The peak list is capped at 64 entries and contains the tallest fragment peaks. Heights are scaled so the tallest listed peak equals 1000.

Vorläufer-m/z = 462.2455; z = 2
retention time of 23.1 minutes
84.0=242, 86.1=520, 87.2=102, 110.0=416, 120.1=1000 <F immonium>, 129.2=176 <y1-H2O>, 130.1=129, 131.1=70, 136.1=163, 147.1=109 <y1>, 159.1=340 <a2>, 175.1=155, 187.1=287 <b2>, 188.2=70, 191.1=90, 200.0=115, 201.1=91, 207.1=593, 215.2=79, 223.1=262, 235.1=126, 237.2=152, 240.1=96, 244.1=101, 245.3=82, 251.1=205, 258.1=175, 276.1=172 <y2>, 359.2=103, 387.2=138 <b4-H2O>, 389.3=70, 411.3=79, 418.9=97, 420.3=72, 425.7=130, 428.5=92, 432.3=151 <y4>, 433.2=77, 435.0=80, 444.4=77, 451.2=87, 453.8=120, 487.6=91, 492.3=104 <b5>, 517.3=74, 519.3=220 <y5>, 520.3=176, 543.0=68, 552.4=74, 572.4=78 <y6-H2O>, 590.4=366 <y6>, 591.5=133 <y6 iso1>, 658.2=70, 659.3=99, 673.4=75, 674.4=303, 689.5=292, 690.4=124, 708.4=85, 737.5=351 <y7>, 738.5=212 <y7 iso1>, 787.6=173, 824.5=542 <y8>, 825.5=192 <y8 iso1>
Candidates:
#1 VSFASGVEK, 99%
Mods: none | Molecular formula: C41H66N10O14 | Calculated mass: 922.4760 Da | Matched intensity: 40% | Backbone bonds with an ion: 7 of 8 | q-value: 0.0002 | Source protein: Oxidoreductase, 2OG-Fe(II) oxygenase family protein (TGME49_290920, S8G8I7) | Protein positions: 309-317 | Organism: Toxoplasma gondii | Measured neutral mass: 922.476 Da | Order taken from the database: G6-V7

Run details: The sample originates from Toxoplasma gondii. Digestion enzyme: trypsin. Analysis was carried out on Orbitrap Eclipse. Fragment tolerance: 0.5 m/z.